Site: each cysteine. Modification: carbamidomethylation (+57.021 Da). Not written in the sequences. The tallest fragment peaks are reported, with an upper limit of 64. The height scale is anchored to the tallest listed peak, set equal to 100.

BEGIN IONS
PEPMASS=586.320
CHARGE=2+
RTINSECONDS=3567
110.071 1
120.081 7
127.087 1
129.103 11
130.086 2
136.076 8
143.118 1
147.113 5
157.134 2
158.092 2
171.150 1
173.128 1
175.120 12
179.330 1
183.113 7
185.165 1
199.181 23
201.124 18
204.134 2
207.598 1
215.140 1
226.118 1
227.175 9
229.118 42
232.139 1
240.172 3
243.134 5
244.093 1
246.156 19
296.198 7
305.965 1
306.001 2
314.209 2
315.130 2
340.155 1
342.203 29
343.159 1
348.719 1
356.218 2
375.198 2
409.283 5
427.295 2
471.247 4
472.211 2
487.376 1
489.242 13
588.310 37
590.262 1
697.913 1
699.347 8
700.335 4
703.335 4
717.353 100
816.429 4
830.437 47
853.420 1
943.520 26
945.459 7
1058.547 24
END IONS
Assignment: IDLIEVNEAR - 99%
Mods: none
Calculated monoisotopic mass: 1170.6245 Da
Intensity explained: 81%
Protein's organism: Clostridioides difficile
Neutral mass: 1170.625 Da
Order not shown by the fragments: none
What each peak is: y1-NH3 158.09, y1 175.12, internal LI-CO 199.18, a2 201.12, internal IE-CO 215.14, internal LI 227.18, b2 229.12, internal IE 243.13, internal NE 244.09, y2 246.16, a3 314.21, internal NEA 315.13, b3 342.20, internal EVN 343.16, internal LIE 356.22, y3 375.20, internal DLIE 471.25, y4-NH3 472.21, y4 489.24, y5 588.31, y6-H2O 699.35, y6 717.35, y7 830.44, y8 943.52, y9 1058.55

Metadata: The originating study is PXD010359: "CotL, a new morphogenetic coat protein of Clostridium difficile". Organism of origin: Clostridioides difficile 630. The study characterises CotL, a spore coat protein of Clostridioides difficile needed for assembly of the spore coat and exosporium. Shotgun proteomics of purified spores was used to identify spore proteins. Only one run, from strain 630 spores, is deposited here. Conditions of this sample: strain: 630; material: spores; extract: total spore proteins, urea 8 M. Enzymatic digestion was performed using trypsin. How were the spectra acquired? On Q Exactive HF, using HCD.